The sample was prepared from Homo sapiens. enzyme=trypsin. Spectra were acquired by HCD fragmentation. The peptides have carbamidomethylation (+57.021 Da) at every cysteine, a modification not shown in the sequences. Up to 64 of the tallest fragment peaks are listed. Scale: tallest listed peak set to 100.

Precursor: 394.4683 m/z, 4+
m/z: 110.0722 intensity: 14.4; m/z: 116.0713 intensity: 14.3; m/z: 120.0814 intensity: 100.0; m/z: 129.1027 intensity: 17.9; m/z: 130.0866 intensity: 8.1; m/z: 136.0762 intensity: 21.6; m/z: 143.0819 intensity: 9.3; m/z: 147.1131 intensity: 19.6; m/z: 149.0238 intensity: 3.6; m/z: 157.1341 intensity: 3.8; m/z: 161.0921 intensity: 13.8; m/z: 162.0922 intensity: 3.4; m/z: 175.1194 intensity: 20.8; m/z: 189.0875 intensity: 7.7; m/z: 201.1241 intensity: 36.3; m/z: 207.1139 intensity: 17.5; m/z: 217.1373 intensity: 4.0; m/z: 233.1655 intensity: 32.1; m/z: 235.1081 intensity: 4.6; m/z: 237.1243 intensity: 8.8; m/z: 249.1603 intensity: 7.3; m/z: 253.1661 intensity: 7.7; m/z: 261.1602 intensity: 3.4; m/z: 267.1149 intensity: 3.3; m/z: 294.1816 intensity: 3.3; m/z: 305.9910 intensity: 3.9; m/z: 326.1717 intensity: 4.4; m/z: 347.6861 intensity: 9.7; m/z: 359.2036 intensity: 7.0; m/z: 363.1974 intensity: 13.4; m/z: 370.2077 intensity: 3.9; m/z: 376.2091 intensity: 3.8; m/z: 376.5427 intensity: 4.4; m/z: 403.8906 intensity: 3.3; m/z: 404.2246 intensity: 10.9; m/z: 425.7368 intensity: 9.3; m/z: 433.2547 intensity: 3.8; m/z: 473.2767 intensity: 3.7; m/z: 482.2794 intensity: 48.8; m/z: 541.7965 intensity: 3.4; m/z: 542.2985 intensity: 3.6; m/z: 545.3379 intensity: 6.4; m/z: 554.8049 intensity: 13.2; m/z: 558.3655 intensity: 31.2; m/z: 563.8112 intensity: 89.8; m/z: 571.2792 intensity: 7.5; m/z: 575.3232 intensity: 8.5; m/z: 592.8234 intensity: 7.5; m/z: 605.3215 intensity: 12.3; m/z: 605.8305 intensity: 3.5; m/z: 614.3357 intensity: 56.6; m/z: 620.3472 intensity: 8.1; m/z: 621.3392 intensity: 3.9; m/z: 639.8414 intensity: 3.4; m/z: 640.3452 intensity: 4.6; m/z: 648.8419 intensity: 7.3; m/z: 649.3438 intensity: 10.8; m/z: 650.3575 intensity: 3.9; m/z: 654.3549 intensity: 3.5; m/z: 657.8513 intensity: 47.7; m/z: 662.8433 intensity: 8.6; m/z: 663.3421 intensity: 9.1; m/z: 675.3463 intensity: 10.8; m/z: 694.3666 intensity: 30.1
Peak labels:
| m/z | ion |
|---|---|
| 175.1194 | y1+ |
| 363.1974 | y3+ |
| 694.3666 | y6+ |
| 347.6861 | y6++ |
| 425.7368 | y7++ |
| 482.2794 | y8++ |
| 563.8112 | y9++ |
| 376.2091 | y9+++ |
| 614.3357 | y10++ |
| 657.8513 | y11++ |
| 261.1602 | b2+ |
| 473.2767 | y8-H2O++ |
| 554.8049 | y9-H2O++ |
| 649.3438 | y11-NH3++ |
| 648.8419 | b11-NH3++ |
| 233.1655 | a2+ |
| 161.0921 | int ST-CO |
| 189.0875 | int ST |
| 207.1139 | int FS-CO |
| 235.1081 | int FS |
| 433.2547 | int YLR |
| 110.0722 | imm(H) |
| 120.0814 | imm(F) |
| 136.0762 | imm(Y) |
| 376.5427 | y9+++ isotope |
Putative IDs:
1) LFSTYLRPPHTSR, 0.99
PTMs: none | Molecular formula: C72H111N21O19 | Calculated mass: 1573.8365 Da | Matched intensity: 64% | Protein match: Lysophospholipid acyltransferase LPCAT4 (LPCAT4, Q643R3) | Protein positions: 482-494 | Protein's organism: Homo sapiens | Measured neutral mass: 1573.844 Da